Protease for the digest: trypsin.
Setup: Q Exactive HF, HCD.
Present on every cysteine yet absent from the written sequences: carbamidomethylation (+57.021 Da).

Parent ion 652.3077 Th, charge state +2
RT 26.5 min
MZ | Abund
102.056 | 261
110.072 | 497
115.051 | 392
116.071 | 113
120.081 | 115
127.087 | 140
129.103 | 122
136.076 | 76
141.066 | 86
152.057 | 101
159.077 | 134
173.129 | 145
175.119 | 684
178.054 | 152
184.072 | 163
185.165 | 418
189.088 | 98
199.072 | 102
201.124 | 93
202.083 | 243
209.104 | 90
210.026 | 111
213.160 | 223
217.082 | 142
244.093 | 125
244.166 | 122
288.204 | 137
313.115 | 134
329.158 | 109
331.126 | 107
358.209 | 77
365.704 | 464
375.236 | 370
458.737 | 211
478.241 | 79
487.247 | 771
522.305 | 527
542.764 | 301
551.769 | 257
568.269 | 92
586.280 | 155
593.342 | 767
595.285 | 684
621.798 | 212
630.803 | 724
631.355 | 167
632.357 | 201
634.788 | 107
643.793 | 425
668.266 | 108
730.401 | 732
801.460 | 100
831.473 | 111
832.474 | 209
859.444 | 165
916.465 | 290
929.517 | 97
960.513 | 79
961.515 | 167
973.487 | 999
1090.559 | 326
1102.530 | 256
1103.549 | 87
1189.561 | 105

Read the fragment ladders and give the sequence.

The 2+ precursor at m/z 652.3077 corresponds to a neutral mass of 1302.601 Da.

y fragments, read from the C-terminus, starting with one water and one proton (19.018):
y1 175.119: +156.101 = R
y2 288.204: +113.085 = L/I
y3 375.236: +87.032 = S
y4 522.305: +147.069 = F
y5 593.342: +71.037 = A
y6 730.401: +137.059 = H
y7 859.444: +129.043 = E
y8 916.465: +57.021 = G
y9 973.487: +57.022 = G
y10 1102.530: +129.043 = E
y11 1189.561: +87.031 = S
Remaining mass between the last y ion and MH+: 114.05 = tentatively N, or G + G

b ions, from the N-terminus, starting at a proton (1.007):
b(n) 115.051: +114.044 = tentatively N, or G + G
b(n) 202.083: +87.032 = S
b(n) 331.126: +129.043 = E

From these steps alone: <gap 114.044>SEGGEHAFSLR. Each L may be isoleucine.

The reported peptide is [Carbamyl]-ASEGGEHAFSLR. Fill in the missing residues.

[Carbamyl]-A accounts for the 114.044 gap (calc. 114.043).
Total: 1302.595 Da calculated, 1302.601 Da from the precursor.

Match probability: 90%
Assignments: 973.49 = y(9) | 487.25 = y(9)(2+) | 593.34 = y(5) | 730.40 = y(6) | 175.12 = y(1) | 595.29 = y(11)(2+) | 522.31 = y(4) | 110.07 = H immonium | 365.70 = y(6)(2+) | 643.79 = precursor-NH3(2+) | 115.05 = b(1) | 375.24 = y(3) | 542.76 = y(10)-H2O(2+) | 916.47 = y(8) | 102.06 = E immonium | 551.77 = y(10)(2+) | 1102.53 = y(10) | 202.08 = b(2) | 458.74 = y(8)(2+) | 859.44 = y(7) | 184.07 = b(2)-H2O | 586.28 = y(11)-H2O(2+) | 173.13 = internal SL-CO | 217.08 = internal SE | 288.20 = y(2) | 313.12 = b(3)-H2O | 244.09 = internal EGG | 120.08 = F immonium | 331.13 = b(3) | 1189.56 = y(11) | 199.07 = internal SE-H2O | 189.09 = internal SE-CO | 201.12 = internal SL | 209.10 = internal HA | 478.24 = y(9)-H2O(2+) | 358.21 = y(3)-NH3